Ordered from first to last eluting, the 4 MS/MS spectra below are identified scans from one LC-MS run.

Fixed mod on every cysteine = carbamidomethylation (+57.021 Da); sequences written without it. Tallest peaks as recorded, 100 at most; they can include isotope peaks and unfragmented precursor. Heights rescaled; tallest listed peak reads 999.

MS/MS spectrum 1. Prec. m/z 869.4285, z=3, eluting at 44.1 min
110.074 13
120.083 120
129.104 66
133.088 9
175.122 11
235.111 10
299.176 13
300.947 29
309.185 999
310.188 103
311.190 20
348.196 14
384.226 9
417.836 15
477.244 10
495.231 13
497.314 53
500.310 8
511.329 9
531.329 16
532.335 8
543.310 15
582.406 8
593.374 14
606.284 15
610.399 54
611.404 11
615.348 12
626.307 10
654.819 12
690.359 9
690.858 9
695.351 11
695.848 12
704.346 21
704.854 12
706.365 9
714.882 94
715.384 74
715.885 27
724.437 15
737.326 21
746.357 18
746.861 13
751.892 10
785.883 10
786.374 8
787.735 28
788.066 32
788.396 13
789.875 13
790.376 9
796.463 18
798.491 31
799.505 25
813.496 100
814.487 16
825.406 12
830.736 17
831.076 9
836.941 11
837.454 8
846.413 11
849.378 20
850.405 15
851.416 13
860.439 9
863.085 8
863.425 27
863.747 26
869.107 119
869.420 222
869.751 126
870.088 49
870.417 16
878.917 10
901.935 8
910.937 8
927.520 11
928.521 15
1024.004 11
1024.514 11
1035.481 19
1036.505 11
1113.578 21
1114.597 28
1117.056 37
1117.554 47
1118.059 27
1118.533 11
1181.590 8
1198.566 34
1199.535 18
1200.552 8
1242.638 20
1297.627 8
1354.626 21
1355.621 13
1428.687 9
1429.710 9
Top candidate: DEKGENIQLSHGVYGQLMESTNR at M+1 - 90%
Modifications: none
Theoretical neutral mass: 2604.2238 Da
Explained intensity: 15%
Protein match: Oligopeptidase F (pepF, A0A5F0MEF8)
Organism: Carnobacterium divergens
Stretches of unproven order: E2-K3, G4-E5, N6-I7, G15-Q16, S20-N22
Matched peaks: 110.074 -> imm(H), 175.122 -> y1, 477.244 -> y4, 606.284 -> y5, 626.307 -> b11^2, 654.819 -> b12^2, 695.351 -> b13-H2O^2, 695.848 -> b13-NH3^2, 704.346 -> b13^2, 704.854 -> b13^2 M+1, 737.326 -> y6, 746.357 -> y13^2, 746.861 -> y13^2 M+1, 785.883 -> b14^2, 786.374 -> b7, 789.875 -> y14^2, 790.376 -> y14^2 M+1, 830.736 -> y22^3, 831.076 -> y22^3 M+1, 846.413 -> y15^2, 850.405 -> y7, 863.085 -> prec-H2O^3, 863.425 -> prec-H2O^3 M+1, 901.935 -> y16-NH3^2, 1024.004 -> y18^2, 1024.514 -> y18^2 M+1, 1035.481 -> y9, 1117.056 -> y20^2, 1117.554 -> y20^2 M+1, 1118.059 -> y20^2 M+2, 1198.566 -> y10, 1297.627 -> y11, 1354.626 -> y12, 1355.621 -> y12 M+1

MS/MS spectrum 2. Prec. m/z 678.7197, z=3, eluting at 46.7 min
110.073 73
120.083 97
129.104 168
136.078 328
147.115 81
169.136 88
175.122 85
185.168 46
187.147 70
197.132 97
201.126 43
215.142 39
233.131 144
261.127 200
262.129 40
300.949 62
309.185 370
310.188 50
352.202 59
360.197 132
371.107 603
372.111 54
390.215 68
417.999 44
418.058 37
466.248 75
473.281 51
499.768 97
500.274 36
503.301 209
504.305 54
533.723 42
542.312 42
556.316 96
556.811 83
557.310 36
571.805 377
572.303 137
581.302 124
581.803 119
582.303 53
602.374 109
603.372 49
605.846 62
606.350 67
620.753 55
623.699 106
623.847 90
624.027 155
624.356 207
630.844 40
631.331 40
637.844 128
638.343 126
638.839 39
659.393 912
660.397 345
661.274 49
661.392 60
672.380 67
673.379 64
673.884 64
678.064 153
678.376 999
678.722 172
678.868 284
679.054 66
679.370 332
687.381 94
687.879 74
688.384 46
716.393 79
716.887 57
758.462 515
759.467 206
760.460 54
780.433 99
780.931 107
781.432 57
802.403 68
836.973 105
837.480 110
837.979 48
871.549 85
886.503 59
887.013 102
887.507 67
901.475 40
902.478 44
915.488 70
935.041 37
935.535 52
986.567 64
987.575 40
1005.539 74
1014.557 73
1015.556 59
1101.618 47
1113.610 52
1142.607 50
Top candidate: YPVIKDSKDDIVGVLNTR at M+2 - 99%
Modifications: none
Theoretical neutral mass: 2031.1001 Da
Explained intensity: 47%
Stretches of unproven order: D6-K8, N16-T17
Matched peaks: 136.078 -> imm(Y), 169.136 -> internal-PV-CO, 175.122 -> y1, 197.132 -> internal-PV, 233.131 -> a2, 261.127 -> b2, 262.129 -> b2 M+1, 360.197 -> b3, 390.215 -> y3, 473.281 -> b4, 503.301 -> y4, 504.305 -> y4 M+1, 581.302 -> b10^2, 581.803 -> b10^2 M+1, 582.303 -> b10^2 M+2, 602.374 -> y5, 603.372 -> y5 M+1, 606.350 -> y11-H2O^2, 623.699 -> y17^3, 637.844 -> b11^2, 638.343 -> b11^2 M+1, 638.839 -> b11^2 M+2, 659.393 -> y6, 660.397 -> y6 M+1, 672.380 -> prec-NH3^3, 687.381 -> b12^2, 687.879 -> b12^2 M+1, 688.384 -> b12^2 M+2, 716.393 -> y13^2, 758.462 -> y7, 759.467 -> y7 M+1, 780.433 -> y14^2, 780.931 -> y14^2 M+1, 781.432 -> y14^2 M+2, 836.973 -> y15^2, 837.480 -> y15^2 M+1, 837.979 -> y15^2 M+2, 871.549 -> y8, 886.503 -> y16^2, 887.013 -> y16^2 M+1, 935.041 -> y17^2, 935.535 -> y17^2 M+1, 986.567 -> y9, 987.575 -> y9 M+1, 1101.618 -> y10

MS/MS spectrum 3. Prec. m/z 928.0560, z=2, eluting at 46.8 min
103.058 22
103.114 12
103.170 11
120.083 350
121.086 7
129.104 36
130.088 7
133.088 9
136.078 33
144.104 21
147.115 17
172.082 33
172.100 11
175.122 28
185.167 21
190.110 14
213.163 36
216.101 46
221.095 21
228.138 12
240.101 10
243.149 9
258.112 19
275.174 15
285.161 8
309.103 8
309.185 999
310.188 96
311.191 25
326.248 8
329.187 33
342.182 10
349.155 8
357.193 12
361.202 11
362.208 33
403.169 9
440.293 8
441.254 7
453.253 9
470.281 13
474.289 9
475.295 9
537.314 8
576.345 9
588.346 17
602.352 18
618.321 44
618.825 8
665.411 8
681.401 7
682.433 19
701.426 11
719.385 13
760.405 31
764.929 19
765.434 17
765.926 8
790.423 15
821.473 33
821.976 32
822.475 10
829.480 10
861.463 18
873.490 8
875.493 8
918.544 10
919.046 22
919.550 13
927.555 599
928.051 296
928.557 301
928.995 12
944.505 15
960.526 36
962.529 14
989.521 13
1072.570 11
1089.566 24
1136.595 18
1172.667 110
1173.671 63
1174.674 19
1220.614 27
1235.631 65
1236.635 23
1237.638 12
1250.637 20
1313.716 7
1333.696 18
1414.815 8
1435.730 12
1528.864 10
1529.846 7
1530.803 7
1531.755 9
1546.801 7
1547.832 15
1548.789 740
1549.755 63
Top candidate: LVINGGKPLSGELTISGAK at M+1 - 90%
Modifications: none
Theoretical neutral mass: 1853.0622 Da
Explained intensity: 36%
Protein match: UDP-N-acetylglucosamine 1-carboxyvinyltransferase (murA, A0AAW8RAK4)
Organism: Carnobacterium divergens
Stretches of unproven order: L1-V2, G5-K7, P8-L9, G11-L13, G17-A18
Matched peaks: 129.104 -> y1-H2O, 130.088 -> y1-NH3, 147.115 -> y1, 185.167 -> a2, 213.163 -> b2, 275.174 -> y3, 326.248 -> b3, 362.208 -> y4, 440.293 -> b4, 475.295 -> y5, 537.314 -> b6-NH3, 576.345 -> y6, 665.411 -> b7-NH3, 681.401 -> b14-H2O^2, 682.433 -> b7, 764.929 -> y16^2, 765.434 -> y16^2 M+1, 821.473 -> y17^2, 821.976 -> y17^2 M+1, 822.475 -> y17^2 M+2, 875.493 -> y9, 918.544 -> prec-H2O^2, 919.046 -> prec-H2O^2 M+1, 919.550 -> prec-H2O^2 M+2, 927.555 -> prec^2, 928.051 -> prec^2 M+1, 928.557 -> prec^2 M+2, 962.529 -> y10, 1172.667 -> y12, 1173.671 -> y12 M+1, 1174.674 -> y12 M+2, 1414.815 -> y15, 1528.864 -> y16

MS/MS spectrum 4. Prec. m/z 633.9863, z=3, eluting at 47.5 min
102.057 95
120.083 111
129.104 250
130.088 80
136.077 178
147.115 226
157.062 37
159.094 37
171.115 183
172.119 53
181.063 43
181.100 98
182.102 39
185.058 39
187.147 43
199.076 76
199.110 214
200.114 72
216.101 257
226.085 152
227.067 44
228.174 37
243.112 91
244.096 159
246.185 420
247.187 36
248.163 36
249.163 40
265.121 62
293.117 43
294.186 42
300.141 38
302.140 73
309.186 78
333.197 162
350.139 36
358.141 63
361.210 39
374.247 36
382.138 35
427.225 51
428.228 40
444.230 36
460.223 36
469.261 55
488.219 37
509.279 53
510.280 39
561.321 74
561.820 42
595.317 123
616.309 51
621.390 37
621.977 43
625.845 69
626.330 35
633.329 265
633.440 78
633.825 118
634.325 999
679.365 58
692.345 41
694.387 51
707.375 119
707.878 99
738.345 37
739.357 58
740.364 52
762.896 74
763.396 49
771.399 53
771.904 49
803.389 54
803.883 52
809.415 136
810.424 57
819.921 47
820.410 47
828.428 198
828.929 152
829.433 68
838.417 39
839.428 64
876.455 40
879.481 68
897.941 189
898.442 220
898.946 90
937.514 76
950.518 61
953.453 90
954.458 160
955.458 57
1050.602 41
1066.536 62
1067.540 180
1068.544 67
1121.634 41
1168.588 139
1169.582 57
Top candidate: NENQYEALKDVSFDVK at M+1 - 99%
Modifications: none
Theoretical neutral mass: 1897.9058 Da
Explained intensity: 44%
Protein match: ABC transporter ATP-binding protein (CKN69_11400, A0A2R8A104)
Organism: Carnobacterium divergens
Stretches of unproven order: N1-E2, S12-F13
Matched peaks: 102.057 -> imm(E), 120.083 -> imm(F), 129.104 -> y1-H2O, 130.088 -> y1-NH3, 136.077 -> imm(Y), 147.115 -> y1, 216.101 -> a2, 226.085 -> b2-H2O, 227.067 -> b2-NH3, 228.174 -> y2-H2O, 243.112 -> internal-NQ, 244.096 -> b2, 246.185 -> y2, 247.187 -> y2 M+1, 265.121 -> internal-YE-CO, 293.117 -> internal-YE, 302.140 -> internal-DVS, 350.139 -> internal-SFD, 358.141 -> b3, 361.210 -> y3, 469.261 -> y8^2, 561.321 -> y10^2, 561.820 -> y10^2 M+1, 595.317 -> y5, 625.845 -> y11^2, 694.387 -> y6, 707.375 -> y12^2, 707.878 -> y12^2 M+1, 762.896 -> y13-NH3^2, 763.396 -> y13-NH3^2 M+1, 771.399 -> y13^2, 771.904 -> y13^2 M+1, 809.415 -> y7, 810.424 -> y7 M+1, 819.921 -> y14-NH3^2, 828.428 -> y14^2, 828.929 -> y14^2 M+1, 829.433 -> y14^2 M+2, 937.514 -> y8, 1050.602 -> y9, 1121.634 -> y10

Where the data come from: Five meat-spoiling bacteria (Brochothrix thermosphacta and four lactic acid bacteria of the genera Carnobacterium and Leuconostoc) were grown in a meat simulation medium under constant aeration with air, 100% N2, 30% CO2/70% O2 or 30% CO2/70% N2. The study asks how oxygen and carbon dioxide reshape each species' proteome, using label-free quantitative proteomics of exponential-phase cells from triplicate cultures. Sample details: material: bacterial cells; medium: meat simulation medium; time: exponential growth phase. Protease used: trypsin. Measured on Q Exactive HF-X (HCD).